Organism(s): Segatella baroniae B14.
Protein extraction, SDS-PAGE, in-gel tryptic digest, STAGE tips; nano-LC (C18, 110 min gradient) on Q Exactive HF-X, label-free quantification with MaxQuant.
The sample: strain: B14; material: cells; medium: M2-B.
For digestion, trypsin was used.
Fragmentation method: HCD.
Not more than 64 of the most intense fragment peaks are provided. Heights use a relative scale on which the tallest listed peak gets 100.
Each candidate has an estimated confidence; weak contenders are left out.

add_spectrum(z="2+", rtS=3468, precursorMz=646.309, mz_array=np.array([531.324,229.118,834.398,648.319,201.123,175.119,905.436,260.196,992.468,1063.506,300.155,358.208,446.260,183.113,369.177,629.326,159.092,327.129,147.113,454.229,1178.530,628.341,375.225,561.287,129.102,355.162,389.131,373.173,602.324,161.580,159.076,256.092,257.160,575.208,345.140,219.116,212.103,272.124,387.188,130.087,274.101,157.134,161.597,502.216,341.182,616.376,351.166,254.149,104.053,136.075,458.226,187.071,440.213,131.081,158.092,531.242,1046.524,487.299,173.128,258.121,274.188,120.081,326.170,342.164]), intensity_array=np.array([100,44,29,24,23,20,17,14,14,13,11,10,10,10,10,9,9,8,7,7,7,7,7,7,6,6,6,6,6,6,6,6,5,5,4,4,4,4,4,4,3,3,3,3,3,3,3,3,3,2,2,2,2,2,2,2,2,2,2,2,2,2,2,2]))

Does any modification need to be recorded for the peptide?
None.

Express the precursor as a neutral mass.
1290.603 Da = 2 × (m/z − 1.00728).

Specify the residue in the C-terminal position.
K, lysine.

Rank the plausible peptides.
- LDASAWSDADLK - 0.99

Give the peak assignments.
y1-H2O at 129.102, y1-NH3 at 130.087, AS-CO internal at 131.081, y1 at 147.113, AS internal at 159.076, Imm-W at 159.092, DA internal at 187.071, a2 at 201.123, b2 at 229.118, DAS-H2O internal at 256.092, AW internal at 258.121, y2 at 260.196, DAS internal at 274.101, b3 at 300.155, DASA internal at 345.140, b4-H2O at 369.177, y3 at 375.225, b4 at 387.188, SDAD internal at 389.131, b5-H2O at 440.213, y4 at 446.260, b5 at 458.226, y5 at 561.287, y6 at 648.319, y7 at 834.398, y8 at 905.436, y9 at 992.468, y10 at 1063.506, y11 at 1178.530

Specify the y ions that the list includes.
y1, y2, y3, y4, y5, y6, y7, y8, y9, y10 and y11.

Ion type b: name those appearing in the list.
b2, b3, b4 and b5.